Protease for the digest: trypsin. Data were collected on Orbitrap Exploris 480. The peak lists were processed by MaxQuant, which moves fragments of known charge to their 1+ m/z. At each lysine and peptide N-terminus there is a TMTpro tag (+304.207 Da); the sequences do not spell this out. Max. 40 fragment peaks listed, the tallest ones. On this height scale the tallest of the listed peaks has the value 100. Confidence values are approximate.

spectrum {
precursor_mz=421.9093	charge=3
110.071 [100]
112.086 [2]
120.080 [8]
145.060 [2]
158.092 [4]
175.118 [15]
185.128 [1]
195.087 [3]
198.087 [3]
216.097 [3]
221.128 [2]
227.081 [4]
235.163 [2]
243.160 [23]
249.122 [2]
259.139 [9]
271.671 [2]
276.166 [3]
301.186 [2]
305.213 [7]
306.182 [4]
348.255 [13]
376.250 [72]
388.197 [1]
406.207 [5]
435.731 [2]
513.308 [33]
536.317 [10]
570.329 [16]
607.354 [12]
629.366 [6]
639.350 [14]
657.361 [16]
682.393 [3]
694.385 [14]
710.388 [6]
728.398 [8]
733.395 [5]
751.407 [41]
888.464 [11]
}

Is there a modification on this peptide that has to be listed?
No modification to report.

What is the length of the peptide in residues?
9 residues.

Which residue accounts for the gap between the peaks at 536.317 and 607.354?
Gap: 71.037 | Match: alanine (A) | Residue mass: 71.037

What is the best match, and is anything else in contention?
AHGSALFTR
Confidence: very high

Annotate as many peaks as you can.
imm. H (110.07), imm. R-NH3 (112.09), imm. F (120.08), internal-GS (145.06), y1-NH3 (158.09), y1 (175.12), internal-AL (185.13), internal-HG (195.09), internal-GSA-H2O (198.09), internal-GSA (216.10), internal-FT-CO (221.13), internal-FT (249.12), y2-NH3 (259.14), y2 (276.17), intact tag (305.21), a1 (348.26), b1 (376.25), y3-NH3 (406.21), y8-H2O(2+) (435.73), b2 (513.31), y4 (536.32), b3 (570.33), y5 (607.35), a4 (629.37), b4-H2O (639.35), b4 (657.36), y6 (694.39), b5-H2O (710.39), b5 (728.40), y7-H2O (733.40), y7 (751.41), y8 (888.46)

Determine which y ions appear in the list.
y1, y2, y4, y5, y6, y7 and y8.

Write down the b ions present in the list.
b1, b2, b3, b4 and b5.

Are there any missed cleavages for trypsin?
None were missed.

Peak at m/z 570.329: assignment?
m/z 570.329 represents b3, namely the first 3 residues (AHG), charge 1+.